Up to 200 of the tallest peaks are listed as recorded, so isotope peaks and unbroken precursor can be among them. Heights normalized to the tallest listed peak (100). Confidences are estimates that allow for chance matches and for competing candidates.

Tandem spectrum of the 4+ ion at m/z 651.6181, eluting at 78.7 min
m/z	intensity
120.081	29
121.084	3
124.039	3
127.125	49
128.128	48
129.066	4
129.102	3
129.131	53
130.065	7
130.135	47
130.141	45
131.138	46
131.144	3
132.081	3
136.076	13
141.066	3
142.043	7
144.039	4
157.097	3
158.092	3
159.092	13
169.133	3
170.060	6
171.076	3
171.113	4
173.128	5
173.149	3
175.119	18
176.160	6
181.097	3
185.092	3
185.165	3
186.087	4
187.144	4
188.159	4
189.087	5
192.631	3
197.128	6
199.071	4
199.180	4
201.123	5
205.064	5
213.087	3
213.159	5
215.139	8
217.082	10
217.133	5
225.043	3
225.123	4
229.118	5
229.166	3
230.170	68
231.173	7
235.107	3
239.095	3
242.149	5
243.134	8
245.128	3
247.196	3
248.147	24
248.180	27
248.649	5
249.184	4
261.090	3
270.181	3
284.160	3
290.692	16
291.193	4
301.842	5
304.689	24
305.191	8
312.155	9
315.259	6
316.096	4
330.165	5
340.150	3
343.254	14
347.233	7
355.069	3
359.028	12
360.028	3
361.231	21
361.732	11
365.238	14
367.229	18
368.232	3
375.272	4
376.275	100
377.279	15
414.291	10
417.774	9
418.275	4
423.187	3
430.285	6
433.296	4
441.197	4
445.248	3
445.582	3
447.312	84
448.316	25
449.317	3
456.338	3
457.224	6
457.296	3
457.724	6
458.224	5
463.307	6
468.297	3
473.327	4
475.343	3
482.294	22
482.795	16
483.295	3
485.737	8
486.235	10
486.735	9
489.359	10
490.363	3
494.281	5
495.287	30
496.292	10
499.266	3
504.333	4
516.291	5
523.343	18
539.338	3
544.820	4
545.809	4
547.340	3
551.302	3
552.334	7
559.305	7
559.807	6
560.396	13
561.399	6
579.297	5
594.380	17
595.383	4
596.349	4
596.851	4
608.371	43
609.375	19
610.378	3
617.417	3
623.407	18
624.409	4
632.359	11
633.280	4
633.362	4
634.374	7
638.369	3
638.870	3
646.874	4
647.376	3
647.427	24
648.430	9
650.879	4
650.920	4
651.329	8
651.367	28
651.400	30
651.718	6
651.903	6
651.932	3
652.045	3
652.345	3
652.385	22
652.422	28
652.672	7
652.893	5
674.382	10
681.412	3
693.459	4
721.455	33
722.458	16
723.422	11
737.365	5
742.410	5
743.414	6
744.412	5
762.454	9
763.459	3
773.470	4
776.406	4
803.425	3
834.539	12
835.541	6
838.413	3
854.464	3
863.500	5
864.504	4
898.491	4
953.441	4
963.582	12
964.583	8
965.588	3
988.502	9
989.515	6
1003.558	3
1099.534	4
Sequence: [TMT6plex]-HQLIIEIDTLQGM[Oxidation]TDSLAK[TMT6plex] isolated at M+3
Confidence: 99%
Explained intensity: 59%
Backbone bonds with an ion: 14 of 18
Protein: Paramyosin (A0A286QYA2)
Protein positions: 144-162
Residues whose order the peaks leave open: I7-D8, L10-M13
Fragment matches: y1 +K[TMT6plex] 376.275, y2 +A 447.312, y3 +L 560.396, y4 +S 647.427, y5 +D 762.454, y6 +T 863.500, y18^4 559.305, b1 +[TMT6plex]-H 367.229, b2 +Q 495.287, b2^2 248.147, b3 +L 608.371, b3^2 304.689, b4 +I 721.455, b4^2 361.231, b5 +I 834.539, b5^2 417.774, b6 +E 963.582, b6^2 482.294, b8^2 +ID 596.349, b9^2 +T 646.874, y2-NH3 430.285, y8-CH4SO 1003.558, a4 693.459, int(QG-CO) 158.092, int(SL-CO) 173.128, int(QG) 186.087, int(TL-CO) 187.144, int(DT-CO) 189.087, int(TL-H2O) 197.128, int(DT-H2O) 199.071, int(SL) 201.123, int(GM[Oxidation]) 205.064, int(TL) 215.139, int(DT) 217.082, int(IE-H2O) 225.123, int(ID) 229.118, int(QL) 242.149, int(IE) 243.134, int(IDT-H2O) 312.155, int(IDT) 330.165, int(DTLQ) 458.224, cleaved tag 230.170, reporter ion 127.125, reporter ion 128.128, reporter ion 129.131, reporter ion 130.135, reporter ion 130.141, reporter ion 131.138, reporter ion 131.144, cleaved tag M+1 231.173, b2^2 M+1 248.649, b3^2 M+1 305.191, b4^2 M+1 361.732, b1 M+1 368.232, y1 M+1 377.279, b5^2 M+1 418.275, y2 M+1 448.316, y2 M+2 449.317, b6^2 M+1 482.795, b6^2 M+2 483.295, b2 M+1 496.292, y3 M+1 561.399, b8^2 M+1 596.851, b3 M+1 609.375, b3 M+2 610.378, b9^2 M+1 647.376, y4 M+1 648.430, b4 M+1 722.458, y5 M+1 763.459, b5 M+1 835.541, y6 M+1 864.504, b6 M+1 964.583, b6 M+2 965.588

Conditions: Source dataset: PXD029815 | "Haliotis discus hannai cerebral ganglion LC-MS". Source species: Haliotis discus hannai. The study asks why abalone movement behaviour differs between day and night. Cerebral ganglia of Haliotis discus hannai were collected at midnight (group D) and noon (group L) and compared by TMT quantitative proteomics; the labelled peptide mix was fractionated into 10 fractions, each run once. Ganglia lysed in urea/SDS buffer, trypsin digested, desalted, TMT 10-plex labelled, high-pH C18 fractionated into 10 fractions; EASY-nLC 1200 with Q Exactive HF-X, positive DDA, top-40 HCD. Sample conditions: run type: fraction series; material: cerebral ganglion; time of day: 00:00 (group D) and 12:00 (group L) mixed in TMT set. Protease used: trypsin. The fragments were produced by HCD.